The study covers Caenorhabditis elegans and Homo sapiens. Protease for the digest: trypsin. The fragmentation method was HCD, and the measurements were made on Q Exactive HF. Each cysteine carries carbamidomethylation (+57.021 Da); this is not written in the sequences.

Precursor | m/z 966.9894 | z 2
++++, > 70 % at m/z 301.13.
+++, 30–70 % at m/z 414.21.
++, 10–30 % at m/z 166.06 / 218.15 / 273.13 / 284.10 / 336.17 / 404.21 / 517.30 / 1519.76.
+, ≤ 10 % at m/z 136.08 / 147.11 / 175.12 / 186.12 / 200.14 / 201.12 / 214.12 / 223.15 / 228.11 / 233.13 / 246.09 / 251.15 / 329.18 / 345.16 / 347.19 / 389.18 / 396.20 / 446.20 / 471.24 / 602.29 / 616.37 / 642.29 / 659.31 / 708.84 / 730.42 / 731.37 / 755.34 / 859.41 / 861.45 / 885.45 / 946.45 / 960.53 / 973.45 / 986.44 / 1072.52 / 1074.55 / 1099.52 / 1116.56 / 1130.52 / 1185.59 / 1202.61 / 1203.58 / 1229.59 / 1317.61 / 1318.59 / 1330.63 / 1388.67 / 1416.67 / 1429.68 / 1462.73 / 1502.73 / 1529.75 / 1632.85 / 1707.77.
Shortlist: {"YHLGPYQNVMNVIGEAK": 0.99}
Formula: C87H133N23O25S; Bond coverage: 15 of 16; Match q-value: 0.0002; Order not shown by the fragments: P5-Y6
Explained peaks: 301.13: b2, 414.21: b3, 404.21: y4, 218.15: y2, 1519.76: y14, 273.13: a2, 517.30: y5, 147.11: y1, 1632.85: y15, 861.45: y8, 1462.73: y13, 1416.67: b12, 730.42: y7, 471.24: b4, 659.31: b11 2+, 885.45: y16 2+, 251.15: int(HL), 1317.61: b11, 136.08: imm Y, 1074.55: y10, 329.18: y3-H2O, 1072.52: b9, 859.41: b7, 602.29: b10 2+, 960.53: y9, 616.37: y6, 1202.61: y11, 396.20: b3-H2O, 708.84: b12 2+, 389.18: int(PYQ), 345.16: int(NVM), 214.12: int(NV), 223.15: int(HL-CO), 973.45: b8, 201.12: y2-NH3, 200.14: y2-H2O, 246.09: int(MN), 1502.73: y14-NH3, 1529.75: b13, 446.20: int(GPYQ), 347.19: y3, 1185.59: y11-NH3, 186.12: int(NV-CO)